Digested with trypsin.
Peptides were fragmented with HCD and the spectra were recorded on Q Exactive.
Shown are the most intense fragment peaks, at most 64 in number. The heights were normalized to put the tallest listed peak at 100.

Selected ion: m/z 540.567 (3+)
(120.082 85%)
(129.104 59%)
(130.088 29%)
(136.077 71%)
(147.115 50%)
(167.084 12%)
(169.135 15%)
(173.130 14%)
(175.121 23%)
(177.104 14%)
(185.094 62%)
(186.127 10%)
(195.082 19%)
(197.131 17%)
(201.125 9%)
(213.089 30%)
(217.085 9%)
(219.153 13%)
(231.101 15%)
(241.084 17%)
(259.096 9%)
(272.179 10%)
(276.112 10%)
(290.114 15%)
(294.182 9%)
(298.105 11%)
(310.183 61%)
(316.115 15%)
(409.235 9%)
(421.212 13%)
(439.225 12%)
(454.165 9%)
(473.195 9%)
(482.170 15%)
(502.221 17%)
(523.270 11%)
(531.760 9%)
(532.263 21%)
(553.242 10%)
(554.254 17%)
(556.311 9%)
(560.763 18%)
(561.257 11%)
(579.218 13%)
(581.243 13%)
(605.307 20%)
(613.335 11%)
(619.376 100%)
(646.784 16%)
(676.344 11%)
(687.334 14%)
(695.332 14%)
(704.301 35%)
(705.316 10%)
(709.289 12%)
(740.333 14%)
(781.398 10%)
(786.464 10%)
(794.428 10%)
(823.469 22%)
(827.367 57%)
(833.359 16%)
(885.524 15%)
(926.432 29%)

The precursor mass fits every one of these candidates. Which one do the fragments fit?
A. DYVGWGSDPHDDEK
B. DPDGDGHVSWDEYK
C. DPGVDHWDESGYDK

B, which is DPDGDGHVSWDEYK. The b and y ion matches total 2 for A, 10 for B and 3 for C.

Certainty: 0.99
Peak identities: 129.10 y1-H2O, 130.09 y1-NH3, 136.08 imm. Y, 147.12 y1, 185.09 a2, 213.09 b2, 310.18 y2, 421.21 y3-H2O, 439.23 y3, 502.22 y13^3, 554.25 y4, 560.76 y9^2, 579.22 internal-PDGDGH, 646.78 y11^2, 704.30 y12^2, 740.33 y5, 827.37 y6, 926.43 y7